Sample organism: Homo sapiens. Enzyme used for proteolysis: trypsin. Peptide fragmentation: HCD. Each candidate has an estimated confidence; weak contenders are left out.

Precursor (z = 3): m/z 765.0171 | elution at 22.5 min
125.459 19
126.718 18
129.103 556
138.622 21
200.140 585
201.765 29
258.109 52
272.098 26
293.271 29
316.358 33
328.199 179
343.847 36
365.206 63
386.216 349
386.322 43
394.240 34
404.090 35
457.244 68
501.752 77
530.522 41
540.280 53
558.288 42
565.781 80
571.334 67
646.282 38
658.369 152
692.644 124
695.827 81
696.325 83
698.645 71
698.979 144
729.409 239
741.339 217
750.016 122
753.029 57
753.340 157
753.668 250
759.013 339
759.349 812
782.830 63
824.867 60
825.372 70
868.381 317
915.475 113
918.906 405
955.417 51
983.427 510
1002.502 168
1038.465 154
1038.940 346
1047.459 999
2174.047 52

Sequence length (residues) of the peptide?
Its length is 21 residues.

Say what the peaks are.
y3 = 386.22, y5 = 571.33, y6 = 658.37, y7 = 729.41, y7^2 = 365.21, y9 = 915.48, y10 = 1002.50, y10^2 = 501.75, y11^2 = 565.78, y13^2 = 695.83, y15^2 = 824.87, y16^2 = 868.38, y17^2 = 918.91, y18^2 = 983.43, y19^2 = 1047.46, y19^3 = 698.65, y20^3 = 741.34, b2 = 200.14, b3 = 328.20, b4 = 457.24, b5 = 558.29, b11^2 = 646.28, b14^2 = 782.83, y19-H2O^2 = 1038.47, y19-NH3^2 = 1038.94, b5-H2O = 540.28, precursor-H2O^3 = 759.01, precursor-NH3^3 = 759.35, QE internal = 258.11, y13^2 M+1 = 696.33, y19^3 M+1 = 698.98, y15^2 M+1 = 825.37

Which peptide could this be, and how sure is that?
AKQETSEEMEQSGEASGKPNR (confidence 99%)